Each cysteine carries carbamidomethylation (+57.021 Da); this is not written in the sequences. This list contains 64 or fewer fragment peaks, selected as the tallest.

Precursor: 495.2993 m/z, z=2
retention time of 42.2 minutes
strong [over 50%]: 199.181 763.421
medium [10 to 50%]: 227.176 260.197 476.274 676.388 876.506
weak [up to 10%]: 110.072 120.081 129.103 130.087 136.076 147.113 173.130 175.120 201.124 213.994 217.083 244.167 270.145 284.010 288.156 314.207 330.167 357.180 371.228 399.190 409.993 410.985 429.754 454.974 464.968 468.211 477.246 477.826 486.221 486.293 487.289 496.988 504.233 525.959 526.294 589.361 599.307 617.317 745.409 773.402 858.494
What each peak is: 147.11 = y1 +K, 260.20 = y2 +L, 476.27 = y4 +SE, 589.36 = y5 +I, 676.39 = y6 +S, 763.42 = y7 +S, 876.51 = y8 +L, 227.18 = b2 +LL, 314.21 = b3 +S, 129.10 = y1-18, 130.09 = y1-17, 371.23 = y3-18, 745.41 = y7-18, 858.49 = y8-18, 429.75 = y8-18^2, 199.18 = a2, 486.29 = prec-18^2, 173.13 = int(LS-28), 201.12 = int(LS), 217.08 = int(SE), 270.15 = int(LSS-18), 288.16 = int(LSS), 330.17 = int(ISE)
Peptide call: LLSSISELK [very high]
Molecular formula: C44H80N10O15
Precursor error: +3.6 ppm
Bond coverage: 7 of 8
From protein: Tryptophan 5-hydroxylase 1 (TPH1, P17752)
Protein positions: 334-342
Precursor neutral mass: 988.584 Da

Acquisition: Sampled organism(s): Homo sapiens. Fragmentation mode: HCD.